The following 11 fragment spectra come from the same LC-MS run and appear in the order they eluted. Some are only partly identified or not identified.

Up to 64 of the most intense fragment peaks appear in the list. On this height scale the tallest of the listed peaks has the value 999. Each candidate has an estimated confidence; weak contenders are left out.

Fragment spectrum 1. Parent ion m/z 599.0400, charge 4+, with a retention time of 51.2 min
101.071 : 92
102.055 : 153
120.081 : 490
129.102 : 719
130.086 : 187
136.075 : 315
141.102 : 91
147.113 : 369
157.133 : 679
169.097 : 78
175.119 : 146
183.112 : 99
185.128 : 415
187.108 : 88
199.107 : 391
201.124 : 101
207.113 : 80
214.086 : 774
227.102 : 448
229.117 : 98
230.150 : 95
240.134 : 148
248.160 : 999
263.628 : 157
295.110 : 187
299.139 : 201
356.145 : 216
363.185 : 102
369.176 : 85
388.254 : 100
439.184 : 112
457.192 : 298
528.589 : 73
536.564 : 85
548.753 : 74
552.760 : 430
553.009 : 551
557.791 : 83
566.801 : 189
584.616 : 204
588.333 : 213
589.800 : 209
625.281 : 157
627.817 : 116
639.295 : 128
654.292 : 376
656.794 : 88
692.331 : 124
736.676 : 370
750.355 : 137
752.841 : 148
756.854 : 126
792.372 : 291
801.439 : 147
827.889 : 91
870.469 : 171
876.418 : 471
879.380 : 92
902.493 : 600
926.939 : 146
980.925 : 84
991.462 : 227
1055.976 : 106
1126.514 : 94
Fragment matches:
| m/z | ion |
|---|---|
| 147.113 | y1 |
| 248.160 | y2 |
| 363.185 | y3 |
| 639.295 | y5 |
| 1126.514 | y9 |
| 627.817 | y10++ |
| 692.331 | y11++ |
| 756.854 | y12++ |
| 792.372 | y13++ |
| 528.589 | y13+++ |
| 827.889 | y14++ |
| 876.418 | y15++ |
| 584.616 | y15+++ |
| 926.939 | y16++ |
| 991.462 | y17++ |
| 1055.976 | y18++ |
| 736.676 | y19+++ |
| 552.760 | y19++++ |
| 185.128 | b2 |
| 129.102 | y1-H2O |
| 130.086 | y1-NH3 |
| 230.150 | y2-H2O |
| 750.355 | y6-NH3 |
| 157.133 | a2 |
| 141.102 | int AP-CO |
| 169.097 | int AP |
| 199.107 | int TP |
| 227.102 | int PE |
| 240.134 | int PAA |
| 356.145 | int PEE |
| 369.176 | int PAAE |
| 457.192 | int PEET |
| 625.281 | int PEETPA |
| 102.055 | immonium E |
| 120.081 | immonium F |
| 553.009 | y19++++ isotope |
Best match: IAPEETPAAEEKTEEKFEDTK as its M+1 isotope, firm, 99%
Modifications: none | Bond coverage: 15 of 20 | Taxon: Marchantia polymorpha | Stretches of unproven order: I1-A2, T13-K16, F17-E18

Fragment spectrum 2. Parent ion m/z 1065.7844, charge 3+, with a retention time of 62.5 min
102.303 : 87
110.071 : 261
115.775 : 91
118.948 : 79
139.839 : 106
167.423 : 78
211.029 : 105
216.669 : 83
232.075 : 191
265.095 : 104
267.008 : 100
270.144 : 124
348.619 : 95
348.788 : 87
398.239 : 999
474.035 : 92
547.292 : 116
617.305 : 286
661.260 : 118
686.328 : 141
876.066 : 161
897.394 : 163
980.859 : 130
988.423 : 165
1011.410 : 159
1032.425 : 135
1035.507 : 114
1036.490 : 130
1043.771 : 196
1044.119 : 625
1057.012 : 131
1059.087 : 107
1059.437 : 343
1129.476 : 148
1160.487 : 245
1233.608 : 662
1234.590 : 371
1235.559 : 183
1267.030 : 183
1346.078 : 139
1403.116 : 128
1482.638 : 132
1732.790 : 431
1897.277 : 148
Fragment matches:
| m/z | ion |
|---|---|
| 547.292 | y4 |
| 1035.507 | y9 |
| 1233.608 | y11 |
| 617.305 | y11++ |
| 1160.487 | y19++ |
| 1267.030 | y21++ |
| 232.075 | b2 |
| 661.260 | b7 |
| 980.859 | b17++ |
| 1059.437 | prec-NH3+++ |
| 110.071 | immonium H |
Best match: AC[+57.0215]SADGVNVHYM[+15.9949]EDEEHPTGTC[+57.0215]AVLVC[+57.0215]R as its M+2 isotope, tentative, 50%; or AC[+57.0215]SADGVN[+0.9840]VHYM[+15.9949]EDEEHPTGTC[+57.0215]AVLVC[+57.0215]R as its M+1 isotope, speculative, 5%

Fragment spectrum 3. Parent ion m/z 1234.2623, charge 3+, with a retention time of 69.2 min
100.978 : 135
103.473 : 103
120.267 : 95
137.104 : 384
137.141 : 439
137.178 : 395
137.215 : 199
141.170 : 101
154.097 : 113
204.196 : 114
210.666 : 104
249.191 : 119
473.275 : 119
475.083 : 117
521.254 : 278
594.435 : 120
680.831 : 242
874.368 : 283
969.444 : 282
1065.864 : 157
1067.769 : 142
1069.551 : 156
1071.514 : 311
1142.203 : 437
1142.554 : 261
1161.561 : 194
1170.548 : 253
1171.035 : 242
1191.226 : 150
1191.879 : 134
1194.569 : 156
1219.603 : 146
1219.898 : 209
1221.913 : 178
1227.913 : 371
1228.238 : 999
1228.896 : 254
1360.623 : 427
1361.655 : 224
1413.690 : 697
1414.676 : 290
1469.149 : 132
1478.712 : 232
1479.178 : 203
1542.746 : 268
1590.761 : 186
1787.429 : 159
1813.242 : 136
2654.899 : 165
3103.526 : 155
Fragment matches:
| m/z | ion |
|---|---|
| 521.254 | y5 |
| 1360.623 | y13 |
| 680.831 | y13++ |
| 1194.569 | y22++ |
| 1413.690 | y26++ |
| 874.368 | b8 |
| 969.444 | b17++ |
| 1170.548 | b21++ |
| 1161.561 | b21-H2O++ |
| 1227.913 | prec-H2O+++ |
| 1228.238 | prec-NH3+++ |
Best match: TSSPDEKEPEVIRPQEDITSTPAGEEIKDEASSK as its M+1 isotope, tentative, 60%

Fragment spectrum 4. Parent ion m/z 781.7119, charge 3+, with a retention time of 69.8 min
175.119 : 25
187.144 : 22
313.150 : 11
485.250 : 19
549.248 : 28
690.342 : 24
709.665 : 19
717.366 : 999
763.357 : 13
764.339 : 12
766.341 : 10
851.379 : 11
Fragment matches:
| m/z | ion |
|---|---|
| 175.119 | y1 |
| 763.357 | y7 |
| 187.144 | a2 |
Best match: TLPSGALSMEGPPTTHSDTGIDR as its M+3 isotope, tentative, 60%

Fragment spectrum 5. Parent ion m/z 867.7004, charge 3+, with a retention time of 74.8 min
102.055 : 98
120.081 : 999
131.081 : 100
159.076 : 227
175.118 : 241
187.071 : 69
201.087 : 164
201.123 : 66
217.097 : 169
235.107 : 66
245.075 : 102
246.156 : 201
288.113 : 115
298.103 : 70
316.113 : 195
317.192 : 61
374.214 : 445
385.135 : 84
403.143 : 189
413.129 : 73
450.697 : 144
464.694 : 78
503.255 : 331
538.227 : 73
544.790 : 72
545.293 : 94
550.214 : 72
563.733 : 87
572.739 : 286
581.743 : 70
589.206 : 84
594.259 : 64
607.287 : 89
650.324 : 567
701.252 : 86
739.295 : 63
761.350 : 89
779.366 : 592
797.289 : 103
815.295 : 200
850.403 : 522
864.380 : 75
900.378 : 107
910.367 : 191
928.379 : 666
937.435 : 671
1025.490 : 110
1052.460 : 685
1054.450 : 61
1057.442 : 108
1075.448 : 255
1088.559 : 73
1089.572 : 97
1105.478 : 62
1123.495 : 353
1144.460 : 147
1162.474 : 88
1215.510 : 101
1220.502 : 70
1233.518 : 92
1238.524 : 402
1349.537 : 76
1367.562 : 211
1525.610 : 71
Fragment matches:
| m/z | ion |
|---|---|
| 175.118 | y1 |
| 246.156 | y2 |
| 317.192 | y3 |
| 374.214 | y4 |
| 503.255 | y5 |
| 650.324 | y6 |
| 779.366 | y7 |
| 850.403 | y8 |
| 937.435 | y9 |
| 1052.460 | y10 |
| 1123.495 | y11 |
| 1238.524 | y12 |
| 1367.562 | y13 |
| 701.252 | b6 |
| 815.295 | b8 |
| 928.379 | b9 |
| 464.694 | b9++ |
| 1075.448 | b10 |
| 538.227 | b10++ |
| 1162.474 | b11 |
| 581.743 | b11++ |
| 1233.518 | b12 |
| 739.295 | b14++ |
| 761.350 | y7-H2O |
| 1105.478 | y11-H2O |
| 797.289 | b8-H2O |
| 864.380 | b9-CH4SO |
| 910.367 | b9-H2O |
| 1057.442 | b10-H2O |
| 1144.460 | b11-H2O |
| 572.739 | b11-H2O++ |
| 1215.510 | b12-H2O |
| 102.055 | a1 |
| 131.081 | int SA-CO |
| 159.076 | int SA |
| 187.071 | int AD |
| 201.087 | int AE |
| 217.097 | int FS-H2O |
| 235.107 | int FS |
| 245.075 | int ED |
| 298.103 | int AED-H2O |
| 316.113 | int AED |
| 403.143 | int SAED |
| 120.081 | immonium F |
Best match: EM[+15.9949]THADGGIFSAEDADSAEFEGAAR as its M+1 isotope, good, 90%; or EMTH[+15.9949]ADGGIFSAEDADSAEFEGAAR as its M+1 isotope, speculative, 5%
Modifications: oxidation on M2 | Bond coverage: 18 of 24 | Stretches of unproven order: E1-D6

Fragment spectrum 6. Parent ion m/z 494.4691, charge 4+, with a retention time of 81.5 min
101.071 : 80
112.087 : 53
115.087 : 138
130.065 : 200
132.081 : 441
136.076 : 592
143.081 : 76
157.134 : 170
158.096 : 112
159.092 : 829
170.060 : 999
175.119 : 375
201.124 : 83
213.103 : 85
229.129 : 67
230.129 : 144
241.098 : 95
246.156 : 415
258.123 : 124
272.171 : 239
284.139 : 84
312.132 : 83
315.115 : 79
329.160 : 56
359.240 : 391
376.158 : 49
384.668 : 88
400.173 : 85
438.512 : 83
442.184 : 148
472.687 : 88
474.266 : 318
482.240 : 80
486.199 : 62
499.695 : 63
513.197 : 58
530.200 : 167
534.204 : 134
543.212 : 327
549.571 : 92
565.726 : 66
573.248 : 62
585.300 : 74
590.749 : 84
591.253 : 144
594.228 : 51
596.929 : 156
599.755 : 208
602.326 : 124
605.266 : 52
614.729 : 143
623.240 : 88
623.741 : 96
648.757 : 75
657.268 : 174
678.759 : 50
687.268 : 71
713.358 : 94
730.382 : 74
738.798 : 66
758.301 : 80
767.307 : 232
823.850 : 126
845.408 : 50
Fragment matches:
| m/z | ion |
|---|---|
| 175.119 | y1 |
| 246.156 | y2 |
| 359.240 | y3 |
| 474.266 | y4 |
| 602.326 | y5 |
| 730.382 | y6 |
| 845.408 | y7 |
| 499.695 | y8++ |
| 543.212 | y9++ |
| 599.755 | y10++ |
| 657.268 | y11++ |
| 738.798 | y12++ |
| 767.307 | y13++ |
| 823.850 | y14++ |
| 258.123 | b2 |
| 329.160 | b3 |
| 229.129 | y2-NH3 |
| 585.300 | y5-NH3 |
| 713.358 | y6-NH3 |
| 534.204 | y9-H2O++ |
| 590.749 | y10-H2O++ |
| 648.757 | y11-NH3++ |
| 758.301 | y13-H2O++ |
| 230.129 | a2 |
| 115.087 | int AA-CO |
| 143.081 | int AA |
| 201.124 | int IS |
| 101.071 | immonium Q |
| 112.087 | immonium R-NH3 |
| 136.076 | immonium Y |
| 159.092 | immonium W |
Best match: WAALGYDISDDQQDIAR with a calcium ion in place of two protons (+37.947 Da) (unlocalised), good, 90%

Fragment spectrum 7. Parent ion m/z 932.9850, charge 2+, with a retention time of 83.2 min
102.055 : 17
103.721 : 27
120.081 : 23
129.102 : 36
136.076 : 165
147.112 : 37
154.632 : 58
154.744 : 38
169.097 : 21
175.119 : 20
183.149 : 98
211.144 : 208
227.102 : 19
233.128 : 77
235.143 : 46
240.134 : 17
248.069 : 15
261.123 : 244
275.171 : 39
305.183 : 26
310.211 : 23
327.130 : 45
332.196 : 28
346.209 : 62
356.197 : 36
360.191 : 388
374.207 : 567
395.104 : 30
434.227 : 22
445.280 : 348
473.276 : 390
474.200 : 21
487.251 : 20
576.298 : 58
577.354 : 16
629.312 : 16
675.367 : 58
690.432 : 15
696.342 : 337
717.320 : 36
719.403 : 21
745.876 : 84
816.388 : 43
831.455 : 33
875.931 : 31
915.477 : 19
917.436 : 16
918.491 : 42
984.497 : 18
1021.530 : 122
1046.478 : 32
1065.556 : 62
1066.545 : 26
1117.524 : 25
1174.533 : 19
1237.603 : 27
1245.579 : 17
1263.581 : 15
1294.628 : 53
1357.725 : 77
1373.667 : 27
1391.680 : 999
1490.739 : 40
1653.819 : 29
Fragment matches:
| m/z | ion |
|---|---|
| 147.112 | y1 |
| 275.171 | y3 |
| 346.209 | y4 |
| 576.298 | y6 |
| 675.367 | y7 |
| 831.455 | y9 |
| 918.491 | y10 |
| 1065.556 | y11 |
| 1237.603 | y13 |
| 1294.628 | y14 |
| 1391.680 | y15 |
| 696.342 | y15++ |
| 1490.739 | y16 |
| 745.876 | y16++ |
| 1653.819 | y17 |
| 875.931 | y18++ |
| 211.144 | b2 |
| 374.207 | b3 |
| 473.276 | b4 |
| 129.102 | y1-H2O |
| 1373.667 | y15-H2O |
| 356.197 | b3-H2O |
| 183.149 | a2 |
| 445.280 | a4 |
| 233.128 | int PY-CO |
| 261.123 | int PY |
| 327.130 | int PGGD |
| 360.191 | int PYV |
| 474.200 | int PGGDF |
| 102.055 | immonium E |
| 120.081 | immonium F |
| 136.076 | immonium Y |
Best match: LPYVPGGDFSGVVTEAGAK as its M+1 isotope, good, 90%
Modifications: none | Bond coverage: 14 of 18 | Taxon: Marchantia polymorpha | Stretches of unproven order: G7-D8, G11-V12, T14-E15, G17-A18

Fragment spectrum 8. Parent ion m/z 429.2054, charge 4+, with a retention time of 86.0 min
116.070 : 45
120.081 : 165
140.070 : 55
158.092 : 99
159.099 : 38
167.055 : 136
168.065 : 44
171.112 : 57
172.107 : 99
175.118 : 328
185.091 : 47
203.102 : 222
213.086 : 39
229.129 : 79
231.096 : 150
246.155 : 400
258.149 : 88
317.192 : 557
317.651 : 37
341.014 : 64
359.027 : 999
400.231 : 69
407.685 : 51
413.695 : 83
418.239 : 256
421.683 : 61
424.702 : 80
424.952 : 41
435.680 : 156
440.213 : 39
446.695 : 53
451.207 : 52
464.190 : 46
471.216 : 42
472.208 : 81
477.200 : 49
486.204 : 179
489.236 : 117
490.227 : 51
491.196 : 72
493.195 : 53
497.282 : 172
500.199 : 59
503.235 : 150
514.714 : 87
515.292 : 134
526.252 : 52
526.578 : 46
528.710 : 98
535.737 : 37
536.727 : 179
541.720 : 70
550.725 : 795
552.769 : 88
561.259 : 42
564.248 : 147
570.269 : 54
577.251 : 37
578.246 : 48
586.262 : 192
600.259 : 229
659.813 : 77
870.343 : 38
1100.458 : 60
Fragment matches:
| m/z | ion |
|---|---|
| 175.118 | y1 |
| 246.155 | y2 |
| 317.192 | y3 |
| 159.099 | y3++ |
| 418.239 | y4 |
| 515.292 | y5 |
| 258.149 | y5++ |
| 231.096 | b2 |
| 493.195 | b4 |
| 158.092 | y1-NH3 |
| 229.129 | y2-NH3 |
| 400.231 | y4-H2O |
| 497.282 | y5-H2O |
| 446.695 | y8-H2O++ |
| 503.235 | y9-H2O++ |
| 552.769 | y10-H2O++ |
| 659.813 | y12-H2O++ |
| 213.086 | b2-H2O |
| 203.102 | a2 |
| 424.702 | prec-H2O++++ |
| 424.952 | prec-NH3++++ |
| 120.081 | immonium F |
Best match: TEFDVVLEEVPTAAR and a calcium ion in place of two protons (+37.947 Da), position not fixed by the fragments, good, 90%

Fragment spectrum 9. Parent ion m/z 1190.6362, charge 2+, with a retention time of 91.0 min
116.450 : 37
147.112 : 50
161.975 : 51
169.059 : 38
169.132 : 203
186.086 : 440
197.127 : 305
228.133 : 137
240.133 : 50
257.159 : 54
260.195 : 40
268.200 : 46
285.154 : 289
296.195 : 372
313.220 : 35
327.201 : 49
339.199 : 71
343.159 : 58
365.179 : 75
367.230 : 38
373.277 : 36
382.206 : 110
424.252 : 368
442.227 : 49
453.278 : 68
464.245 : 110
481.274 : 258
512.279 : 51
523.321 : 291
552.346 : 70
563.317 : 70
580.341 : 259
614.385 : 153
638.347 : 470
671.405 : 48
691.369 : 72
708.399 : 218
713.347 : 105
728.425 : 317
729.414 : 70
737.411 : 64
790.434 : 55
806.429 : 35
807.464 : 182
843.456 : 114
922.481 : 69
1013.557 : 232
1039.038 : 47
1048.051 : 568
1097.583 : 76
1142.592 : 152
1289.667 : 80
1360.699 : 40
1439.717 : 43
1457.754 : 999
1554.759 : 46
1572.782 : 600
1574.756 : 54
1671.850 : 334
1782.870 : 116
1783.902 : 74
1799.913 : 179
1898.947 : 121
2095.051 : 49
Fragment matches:
| m/z | ion |
|---|---|
| 147.112 | y1 |
| 260.195 | y2 |
| 373.277 | y3 |
| 614.385 | y6 |
| 671.405 | y7 |
| 728.425 | y8 |
| 843.456 | y9 |
| 1013.557 | y11 |
| 1142.592 | y12 |
| 1289.667 | y13 |
| 1360.699 | y14 |
| 1457.754 | y15 |
| 1572.782 | y16 |
| 1671.850 | y17 |
| 1799.913 | y18 |
| 1048.051 | y21++ |
| 1097.583 | y22++ |
| 186.086 | b2 |
| 285.154 | b3 |
| 382.206 | b4 |
| 481.274 | b5 |
| 580.341 | b6 |
| 708.399 | b7 |
| 807.464 | b8 |
| 1554.759 | y16-H2O |
| 1782.870 | y18-NH3 |
| 1039.038 | y21-H2O++ |
| 169.059 | b2-NH3 |
| 365.179 | b4-NH3 |
| 464.245 | b5-NH3 |
| 563.317 | b6-NH3 |
| 691.369 | b7-NH3 |
| 790.434 | b8-NH3 |
| 257.159 | a3 |
| 453.278 | a5 |
| 552.346 | a6 |
| 169.132 | int VP-CO |
| 197.127 | int VP |
| 228.133 | int VQ |
| 296.195 | int VPV |
| 327.201 | int VVQ |
| 343.159 | int QVD |
| 424.252 | int PVVQ |
| 442.227 | int VQVD |
| 523.321 | int PVVQV |
| 638.347 | int PVVQVD |
Best match: ANVPVVQVDPAFEGLDGGPGSLIK as its M+1 isotope, firm, 99%
Modifications: none | Bond coverage: 19 of 23 | Taxon: Marchantia polymorpha | Stretches of unproven order: A1-N2, G14-L15, P19-S21

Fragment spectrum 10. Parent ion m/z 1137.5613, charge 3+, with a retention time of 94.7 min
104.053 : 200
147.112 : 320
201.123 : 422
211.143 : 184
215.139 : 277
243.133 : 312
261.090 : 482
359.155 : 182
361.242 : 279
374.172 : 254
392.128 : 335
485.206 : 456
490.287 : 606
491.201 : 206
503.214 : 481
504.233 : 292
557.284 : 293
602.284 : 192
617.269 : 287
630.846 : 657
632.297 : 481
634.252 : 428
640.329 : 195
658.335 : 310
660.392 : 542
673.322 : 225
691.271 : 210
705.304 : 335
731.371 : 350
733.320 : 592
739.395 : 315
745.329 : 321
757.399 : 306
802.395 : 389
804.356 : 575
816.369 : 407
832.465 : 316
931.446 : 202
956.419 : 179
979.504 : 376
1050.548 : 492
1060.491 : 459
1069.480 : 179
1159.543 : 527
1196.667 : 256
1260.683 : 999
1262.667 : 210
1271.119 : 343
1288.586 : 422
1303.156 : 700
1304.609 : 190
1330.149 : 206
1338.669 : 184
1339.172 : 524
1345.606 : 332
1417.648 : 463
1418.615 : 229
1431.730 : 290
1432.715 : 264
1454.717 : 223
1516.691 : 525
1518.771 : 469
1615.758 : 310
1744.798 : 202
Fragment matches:
| m/z | ion |
|---|---|
| 147.112 | y1 |
| 361.242 | y3 |
| 490.287 | y4 |
| 660.392 | y6 |
| 832.465 | y8 |
| 979.504 | y9 |
| 1050.548 | y10 |
| 1260.683 | y12 |
| 630.846 | y12++ |
| 1431.730 | y14 |
| 1518.771 | y15 |
| 1303.156 | y26++ |
| 1338.669 | y27++ |
| 243.133 | b2 |
| 374.172 | b3 |
| 503.214 | b4 |
| 634.252 | b5 |
| 733.320 | b6 |
| 804.356 | b7 |
| 1330.149 | y27-NH3++ |
| 485.206 | b4-H2O |
| 215.139 | a2 |
| 201.123 | int LS |
| 211.143 | int PL |
| 261.090 | int ME |
| 392.128 | int MEM |
| 617.269 | int PAGPMY |
| 104.053 | immonium M |
| 1339.172 | y27++ isotope |
Best match: EIMEMVAPAGPMYQAGTLSGNPLAM[+15.9949]TAGIETLK as its M+2 isotope, firm, 98%
Modifications: oxidation on M25 | Bond coverage: 16 of 32 | Taxon: Marchantia polymorpha | Stretches of unproven order: E1-I2, P8-L18, G20-N21, P22-L23, T26-A27, G28-I29, T31-L32

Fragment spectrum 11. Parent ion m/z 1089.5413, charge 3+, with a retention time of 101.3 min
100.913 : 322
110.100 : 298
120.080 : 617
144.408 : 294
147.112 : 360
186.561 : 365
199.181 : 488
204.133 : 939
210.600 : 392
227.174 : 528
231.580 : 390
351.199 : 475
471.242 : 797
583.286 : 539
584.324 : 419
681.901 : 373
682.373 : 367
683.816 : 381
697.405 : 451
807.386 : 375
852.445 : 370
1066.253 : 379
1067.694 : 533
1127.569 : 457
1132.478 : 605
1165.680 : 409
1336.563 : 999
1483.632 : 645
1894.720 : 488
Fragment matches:
| m/z | ion |
|---|---|
| 147.112 | y1 |
| 204.133 | y2 |
| 351.199 | y3 |
| 583.286 | y5 |
| 1132.478 | y9 |
| 1336.563 | y11 |
| 1483.632 | y12 |
| 227.174 | b2 |
| 471.242 | b4 |
| 584.324 | b5 |
| 697.405 | b6 |
| 1127.569 | b10 |
| 199.181 | a2 |
| 120.080 | immonium F |
Best match: LIEDILSEDVLAQETLFGFEQEYTMFGK as its M+1 isotope, good, 90%
Modifications: none | Bond coverage: 12 of 27 | Stretches of unproven order: E3-D4, S7-V10, L11-L16, G18-F19, E20-Y23, T24-M25

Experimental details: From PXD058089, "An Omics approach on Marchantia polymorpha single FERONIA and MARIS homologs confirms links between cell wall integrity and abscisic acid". The sample comes from Marchantia polymorpha. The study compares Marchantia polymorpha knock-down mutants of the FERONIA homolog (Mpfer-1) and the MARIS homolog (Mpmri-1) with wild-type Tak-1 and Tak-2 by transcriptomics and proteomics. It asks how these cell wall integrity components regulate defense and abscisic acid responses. Conditions of this sample: run type: fraction series; material: thallus with rhizoids; pooled conditions: Tak-1, Tak-2, Mpfer-1, Mpmri-1; extract: strong cation exchange fractionation; fraction: SCX fraction 6. Protease: trypsin. Run on Q Exactive Plus, fragmented with HCD.